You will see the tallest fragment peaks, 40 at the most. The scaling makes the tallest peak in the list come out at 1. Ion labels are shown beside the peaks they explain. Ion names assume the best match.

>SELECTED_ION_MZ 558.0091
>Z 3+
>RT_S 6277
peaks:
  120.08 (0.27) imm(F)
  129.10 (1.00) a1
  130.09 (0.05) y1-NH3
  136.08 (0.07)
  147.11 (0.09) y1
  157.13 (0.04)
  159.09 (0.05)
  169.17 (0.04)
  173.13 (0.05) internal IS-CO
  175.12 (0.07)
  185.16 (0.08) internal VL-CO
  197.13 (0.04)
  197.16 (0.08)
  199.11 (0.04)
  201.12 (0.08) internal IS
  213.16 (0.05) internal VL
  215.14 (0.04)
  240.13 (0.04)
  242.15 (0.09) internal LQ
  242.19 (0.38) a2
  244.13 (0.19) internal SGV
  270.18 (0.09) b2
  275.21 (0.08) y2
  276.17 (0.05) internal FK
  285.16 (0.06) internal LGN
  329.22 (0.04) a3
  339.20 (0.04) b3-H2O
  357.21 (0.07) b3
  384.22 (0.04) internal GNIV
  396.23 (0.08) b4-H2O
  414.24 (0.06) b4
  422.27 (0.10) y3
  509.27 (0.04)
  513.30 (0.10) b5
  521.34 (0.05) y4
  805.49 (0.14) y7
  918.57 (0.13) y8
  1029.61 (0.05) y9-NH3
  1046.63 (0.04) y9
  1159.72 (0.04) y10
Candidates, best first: {"(cam)-VISGVLQLGNIVFKK": "70%"}

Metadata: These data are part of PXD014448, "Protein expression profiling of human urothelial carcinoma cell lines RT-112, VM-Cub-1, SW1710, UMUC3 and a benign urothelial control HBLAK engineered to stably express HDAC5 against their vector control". The sample analysed here came from Homo sapiens. Recorded for this sample: strain: UM-UC-3; material: cultured cells; genotype: HDAC5 overexpression (lentiviral); health: urothelial carcinoma; medium: DMEM GlutaMAX with 10% fetal calf serum. Peptides were generated by digestion with trypsin. Fragmentation by HCD; spectra measured on Q Exactive.